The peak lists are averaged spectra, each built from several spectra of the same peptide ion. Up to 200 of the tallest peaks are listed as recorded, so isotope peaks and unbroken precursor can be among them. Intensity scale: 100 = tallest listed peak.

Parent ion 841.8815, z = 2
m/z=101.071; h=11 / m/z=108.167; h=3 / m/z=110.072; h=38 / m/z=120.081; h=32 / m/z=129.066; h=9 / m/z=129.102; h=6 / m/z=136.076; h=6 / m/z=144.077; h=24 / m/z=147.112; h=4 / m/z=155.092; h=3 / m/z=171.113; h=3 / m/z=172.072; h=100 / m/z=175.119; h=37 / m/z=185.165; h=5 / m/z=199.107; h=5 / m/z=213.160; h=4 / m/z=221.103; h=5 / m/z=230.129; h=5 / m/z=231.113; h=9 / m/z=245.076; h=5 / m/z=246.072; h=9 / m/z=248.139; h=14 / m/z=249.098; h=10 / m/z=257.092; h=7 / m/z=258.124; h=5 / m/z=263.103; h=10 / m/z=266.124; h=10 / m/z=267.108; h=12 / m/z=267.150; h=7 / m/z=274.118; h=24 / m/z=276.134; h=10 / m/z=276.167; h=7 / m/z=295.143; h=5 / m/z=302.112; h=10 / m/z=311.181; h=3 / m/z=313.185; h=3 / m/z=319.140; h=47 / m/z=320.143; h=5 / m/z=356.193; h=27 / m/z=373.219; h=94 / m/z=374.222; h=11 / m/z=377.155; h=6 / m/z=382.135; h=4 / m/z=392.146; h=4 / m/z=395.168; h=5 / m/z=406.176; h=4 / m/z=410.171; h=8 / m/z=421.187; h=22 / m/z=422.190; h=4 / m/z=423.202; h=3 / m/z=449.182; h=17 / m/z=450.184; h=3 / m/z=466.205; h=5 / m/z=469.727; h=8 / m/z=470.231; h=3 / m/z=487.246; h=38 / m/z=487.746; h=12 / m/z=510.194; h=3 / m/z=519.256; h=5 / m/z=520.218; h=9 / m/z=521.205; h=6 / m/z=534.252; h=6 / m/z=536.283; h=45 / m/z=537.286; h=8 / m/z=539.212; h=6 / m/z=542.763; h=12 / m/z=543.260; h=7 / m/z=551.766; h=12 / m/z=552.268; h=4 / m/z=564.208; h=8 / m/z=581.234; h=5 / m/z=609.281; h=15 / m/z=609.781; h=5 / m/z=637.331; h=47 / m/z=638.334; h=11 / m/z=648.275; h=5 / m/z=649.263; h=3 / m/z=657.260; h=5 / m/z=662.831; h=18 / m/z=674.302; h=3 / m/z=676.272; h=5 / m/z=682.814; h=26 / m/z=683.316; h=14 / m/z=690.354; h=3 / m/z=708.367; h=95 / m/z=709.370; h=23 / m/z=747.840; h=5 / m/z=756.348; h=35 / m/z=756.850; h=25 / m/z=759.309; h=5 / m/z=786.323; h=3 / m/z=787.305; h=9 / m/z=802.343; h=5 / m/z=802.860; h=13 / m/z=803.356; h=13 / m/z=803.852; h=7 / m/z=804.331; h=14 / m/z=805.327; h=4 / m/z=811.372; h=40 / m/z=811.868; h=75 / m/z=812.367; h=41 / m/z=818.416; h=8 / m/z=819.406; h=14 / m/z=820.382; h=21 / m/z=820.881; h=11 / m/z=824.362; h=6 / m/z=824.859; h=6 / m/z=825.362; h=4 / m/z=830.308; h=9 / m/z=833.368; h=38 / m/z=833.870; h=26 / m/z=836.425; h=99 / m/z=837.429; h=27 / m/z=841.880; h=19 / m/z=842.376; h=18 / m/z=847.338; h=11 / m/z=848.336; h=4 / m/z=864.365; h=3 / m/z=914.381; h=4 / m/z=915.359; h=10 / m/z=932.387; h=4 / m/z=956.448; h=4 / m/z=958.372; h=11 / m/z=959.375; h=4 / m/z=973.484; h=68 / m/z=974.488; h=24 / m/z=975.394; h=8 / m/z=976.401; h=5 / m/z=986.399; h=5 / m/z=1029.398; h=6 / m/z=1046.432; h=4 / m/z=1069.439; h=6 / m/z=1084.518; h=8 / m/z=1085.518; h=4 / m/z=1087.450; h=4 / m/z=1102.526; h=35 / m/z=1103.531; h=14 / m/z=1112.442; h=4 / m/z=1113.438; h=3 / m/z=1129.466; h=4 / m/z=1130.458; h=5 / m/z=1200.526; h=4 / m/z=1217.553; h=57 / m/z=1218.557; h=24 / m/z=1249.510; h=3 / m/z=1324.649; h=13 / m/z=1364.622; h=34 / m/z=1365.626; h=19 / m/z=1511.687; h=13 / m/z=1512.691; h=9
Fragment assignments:
y1 175.119
y2 276.167
y3 373.219
y4 536.283
y5 637.331
y6 708.367
y7 836.425
y8 973.484
y8++ 487.246
y9 1102.526
y9++ 551.766
y10 1217.553
y10++ 609.281
y11 1364.622
y11++ 682.814
y12 1511.687
y12++ 756.348
b1 172.072
b2 319.140
b3 466.205
b4 581.234
b6 847.338
b7 975.394
b8 1046.432
y3-NH3 356.193
y4-NH3 519.256
y6-H2O 690.354
y7-H2O 818.416
y7-NH3 819.406
y9-H2O 1084.518
y9-H2O++ 542.763
y10-NH3 1200.526
y11-NH3++ 674.302
y12-NH3++ 747.840
b2-NH3 302.112
b3-NH3 449.182
b4-NH3 564.208
b6-NH3 830.308
b7-NH3 958.372
b8-NH3 1029.398
b9-H2O 1129.466
b9-NH3 1130.458
a1 144.077
p-NH3++ 833.368
p++ 841.880
internal PT-CO 171.113
internal PT 199.107
internal DE 245.076
internal EH-H2O 249.098
internal FD 263.103
internal HQ 266.124
internal EH 267.108
internal FF-CO 267.150
internal FF 295.143
internal EHQ-H2O 377.155
internal DEH 382.135
internal FDE 392.146
internal EHQ 395.168
internal FFD 410.171
internal DEHQ 510.194
internal FFDE 539.212
immonium Q 101.071
immonium H 110.072
immonium F 120.081
immonium Y 136.076
b2 iso1 320.143
y3 iso1 374.222
b3-NH3 iso1 450.184
y8++ iso1 487.746
y4 iso1 537.286
y9-H2O++ iso1 543.260
y9++ iso1 552.268
y10++ iso1 609.781
y5 iso1 638.334
y11++ iso1 683.316
y6 iso1 709.370
y12++ iso1 756.850
p-NH3++ iso1 833.870
y7 iso1 837.429
p++ iso1 842.376
b6 iso1 848.336
b7-NH3 iso1 959.375
y8 iso1 974.488
b7 iso1 976.401
y9-H2O iso1 1085.518
y9 iso1 1103.531
y10 iso1 1218.557
y11 iso1 1365.626
y12 iso1 1512.691
ID: (carb)-QFFDEHQATYPTR - very strong, 99%
Calculated mass: 1681.7485 Da
Backbone bonds with an ion: 12 of 12
Order not shown by the fragments: none

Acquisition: Source species: Escherichia coli. Fragmentation mode: HCD.